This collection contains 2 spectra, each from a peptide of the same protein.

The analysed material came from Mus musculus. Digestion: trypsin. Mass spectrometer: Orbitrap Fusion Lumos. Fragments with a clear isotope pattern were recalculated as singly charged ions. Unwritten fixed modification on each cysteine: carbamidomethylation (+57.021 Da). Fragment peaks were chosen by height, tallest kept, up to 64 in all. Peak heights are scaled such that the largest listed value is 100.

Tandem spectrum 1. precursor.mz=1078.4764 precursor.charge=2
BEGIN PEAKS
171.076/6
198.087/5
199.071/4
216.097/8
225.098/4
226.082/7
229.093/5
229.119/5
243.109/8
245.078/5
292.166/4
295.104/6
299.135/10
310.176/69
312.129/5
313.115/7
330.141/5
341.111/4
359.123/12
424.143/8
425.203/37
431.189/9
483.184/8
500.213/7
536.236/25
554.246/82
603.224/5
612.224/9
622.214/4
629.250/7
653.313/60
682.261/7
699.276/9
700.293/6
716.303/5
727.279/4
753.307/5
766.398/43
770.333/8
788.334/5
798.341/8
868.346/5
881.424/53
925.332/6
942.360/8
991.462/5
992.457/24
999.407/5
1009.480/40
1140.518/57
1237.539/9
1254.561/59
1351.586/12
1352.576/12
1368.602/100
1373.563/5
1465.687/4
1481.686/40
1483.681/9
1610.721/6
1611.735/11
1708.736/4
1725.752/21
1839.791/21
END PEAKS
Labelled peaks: 310.176: y2, 425.203: y3, 554.246: y4, 653.313: y5, 766.398: y6, 881.424: y7, 1009.480: y8, 1140.518: y9, 1254.561: y10, 1368.602: y11, 1481.686: y12, 1610.721: y13, 1725.752: y14, 1839.791: y15, 431.189: b4, 788.334: b7, 292.166: y2-H2O, 536.236: y4-H2O, 991.462: y8-H2O, 992.457: y8-NH3, 1237.539: y10-NH3, 1351.586: y11-NH3, 1708.736: y14-NH3, 171.076: b2-H2O, 299.135: b3-H2O, 770.333: b7-H2O, 999.407: b9-NH3, 198.087: int. SQ-H2O, 216.097: int. SQ, 229.093: int. NN, 229.119: int. DL, 243.109: int. QN, 245.078: int. S[Formyl]E, 312.129: int. SQN-H2O, 330.141: int. SQN, 1611.735: y13 13C
Suggested sequence: TSQNS[Formyl]ELNNMQDLVEDYK
Confidence: 85%

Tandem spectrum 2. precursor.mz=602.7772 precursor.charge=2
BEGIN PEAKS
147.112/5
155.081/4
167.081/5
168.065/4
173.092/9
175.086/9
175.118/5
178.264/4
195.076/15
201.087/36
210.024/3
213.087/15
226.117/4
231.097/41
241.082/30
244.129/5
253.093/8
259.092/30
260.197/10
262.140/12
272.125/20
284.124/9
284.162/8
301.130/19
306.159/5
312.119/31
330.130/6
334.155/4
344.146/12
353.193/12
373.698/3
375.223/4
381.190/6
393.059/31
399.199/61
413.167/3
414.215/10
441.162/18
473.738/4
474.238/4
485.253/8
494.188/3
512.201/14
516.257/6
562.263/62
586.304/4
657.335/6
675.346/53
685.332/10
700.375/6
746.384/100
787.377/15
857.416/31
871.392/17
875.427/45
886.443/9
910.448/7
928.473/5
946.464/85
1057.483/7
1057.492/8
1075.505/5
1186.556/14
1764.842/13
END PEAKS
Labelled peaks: 147.112: y1, 262.140: y2, 399.199: y3, 562.263: y4, 675.346: y5, 746.384: y6, 373.698: y6++, 875.427: y7, 946.464: y8, 473.738: y8++, 1075.505: y9, 259.092: b2, 330.130: b3, 244.129: y2-H2O, 381.190: y3-H2O, 657.335: y5-H2O, 857.416: y7-H2O, 1057.492: y9-H2O, 241.082: b2-H2O, 312.119: b3-H2O, 441.162: b4-H2O, 512.201: b5-H2O, 231.097: a2, 173.092: int. EA-CO, 201.087: int. EA, 253.093: int. HS[Formyl], 272.125: int. AEA, 301.130: int. YH, 414.215: int. LYH, 485.253: int. ALYH, 474.238: y8++ 13C
Suggested sequence: EEAEALYHS[Formyl]K
Confidence: 90%

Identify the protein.
Keratin, type II cytoskeletal 2 epidermal (KRT2, P35908, Homo sapiens).

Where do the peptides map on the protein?
TSQNSELNNMQDLVEDYK (248-265), EEAEALYHSK (365-374).

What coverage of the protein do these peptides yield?
Of the 639 residues in the protein, the peptides cover 28, or 4%.